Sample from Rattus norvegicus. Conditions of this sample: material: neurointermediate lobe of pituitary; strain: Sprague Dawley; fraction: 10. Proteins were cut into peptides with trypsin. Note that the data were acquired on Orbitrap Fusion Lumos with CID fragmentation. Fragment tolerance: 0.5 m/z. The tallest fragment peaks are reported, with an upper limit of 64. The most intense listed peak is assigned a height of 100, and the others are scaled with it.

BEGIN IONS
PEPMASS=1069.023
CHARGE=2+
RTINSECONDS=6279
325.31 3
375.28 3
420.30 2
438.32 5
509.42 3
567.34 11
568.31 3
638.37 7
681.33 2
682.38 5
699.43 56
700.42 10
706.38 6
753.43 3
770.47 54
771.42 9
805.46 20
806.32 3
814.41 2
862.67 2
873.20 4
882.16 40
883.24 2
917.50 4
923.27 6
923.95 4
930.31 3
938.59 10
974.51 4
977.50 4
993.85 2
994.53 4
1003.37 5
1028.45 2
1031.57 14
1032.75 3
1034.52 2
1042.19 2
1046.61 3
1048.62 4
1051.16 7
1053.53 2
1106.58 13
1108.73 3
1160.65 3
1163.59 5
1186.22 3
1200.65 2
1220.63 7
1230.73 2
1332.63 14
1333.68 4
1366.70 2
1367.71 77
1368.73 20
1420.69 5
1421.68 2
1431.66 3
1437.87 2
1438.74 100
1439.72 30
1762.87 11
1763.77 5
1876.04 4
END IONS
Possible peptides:
- [+304.2071]-DATNVGDEGGFAPNILEN | near certain
Mods: a TMTpro tag on the N-terminus; Elemental formula: C85[13C]7H142N22[15N]2O34; Calculated monoisotopic mass: 2136.0296 Da; Cleavage: one end was not made by the enzyme; Residues the ladder does not order: A2-N4, G6-D7, P13-I15, E17-N18
Explained peaks:
ion	m/z
y3	375.28
b1	420.30
y6-H2O	681.33
y6-NH3	682.38
y6	699.43
y6 isotope	700.42
b4	706.38
y7-NH3	753.43
y7	770.47
y7 isotope	771.42
b5	805.46
b5 isotope	806.32
y8	917.50
y9	974.51
b7	977.50
y10	1031.57
y10 isotope	1032.75
b8	1106.58
y11	1160.65
b9	1163.59
b10	1220.63
y13	1332.63
y13 isotope	1333.68
b11	1367.71
b11 isotope	1368.73
b12-H2O	1420.69
y14	1431.66
b12	1438.74
b12 isotope	1439.72
b15	1762.87
b15 isotope	1763.77
b16	1876.04